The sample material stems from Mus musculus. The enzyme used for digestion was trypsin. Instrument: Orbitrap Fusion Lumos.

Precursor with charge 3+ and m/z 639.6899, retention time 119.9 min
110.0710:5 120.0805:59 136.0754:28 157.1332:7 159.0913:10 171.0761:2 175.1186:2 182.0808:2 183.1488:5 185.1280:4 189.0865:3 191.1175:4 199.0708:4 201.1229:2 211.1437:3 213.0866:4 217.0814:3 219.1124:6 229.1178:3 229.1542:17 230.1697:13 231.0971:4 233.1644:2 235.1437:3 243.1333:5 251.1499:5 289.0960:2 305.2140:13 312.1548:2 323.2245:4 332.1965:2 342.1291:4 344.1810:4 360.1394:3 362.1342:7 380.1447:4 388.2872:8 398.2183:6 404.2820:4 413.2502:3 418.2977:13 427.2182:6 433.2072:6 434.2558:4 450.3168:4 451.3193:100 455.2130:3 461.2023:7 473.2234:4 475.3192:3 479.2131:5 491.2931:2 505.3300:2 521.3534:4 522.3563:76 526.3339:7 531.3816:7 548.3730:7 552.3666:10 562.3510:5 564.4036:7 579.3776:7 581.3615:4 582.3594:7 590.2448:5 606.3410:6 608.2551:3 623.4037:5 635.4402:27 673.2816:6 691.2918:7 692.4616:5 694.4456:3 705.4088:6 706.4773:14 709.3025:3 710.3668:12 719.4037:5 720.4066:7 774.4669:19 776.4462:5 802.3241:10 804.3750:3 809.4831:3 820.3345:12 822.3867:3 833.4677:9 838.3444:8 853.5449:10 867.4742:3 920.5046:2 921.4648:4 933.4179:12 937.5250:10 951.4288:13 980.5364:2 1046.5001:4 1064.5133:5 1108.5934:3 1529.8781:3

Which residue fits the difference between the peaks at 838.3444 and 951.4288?
Peak-to-peak difference 113.0844; matches leucine or isoleucine (L/I), residue mass 113.0841.

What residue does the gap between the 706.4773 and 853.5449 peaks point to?
Peak-to-peak difference 147.0676; matches phenylalanine (F), residue mass 147.0684.

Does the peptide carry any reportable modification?
Yes. Modification entry: a TMTpro tag on K14.

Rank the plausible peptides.
ESYVETELIFALAK(tmtpro) [0.99]

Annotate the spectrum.
imm(F) 120.08, imm(Y) 136.08, AL-CO internal 157.13, AL internal 185.13, a2 189.09, FA-CO internal 191.12, b2-H2O 199.07, VE-CO internal 201.12, ET-H2O internal 213.09, b2 217.08, FA internal 219.11, VE internal 229.12, ET internal 231.10, EL internal 243.13, intact tag 305.21, IFA internal 332.20, ETE-H2O internal 342.13, TEL internal 344.18, ETE internal 360.14, b3-H2O 362.13, b3 380.14, y1 451.32, b4-H2O 461.20, ETEL internal 473.22, b4 479.21, y2-NH3 505.33, y2 522.36, b5-H2O 590.24, b5 608.26, y3 635.44, b6-H2O 691.29, y4 706.48, b6 709.30, b7-H2O 820.33, b7 838.34, y5 853.54, b8-H2O 933.42, b8 951.43, b9-H2O 1046.50, b9 1064.51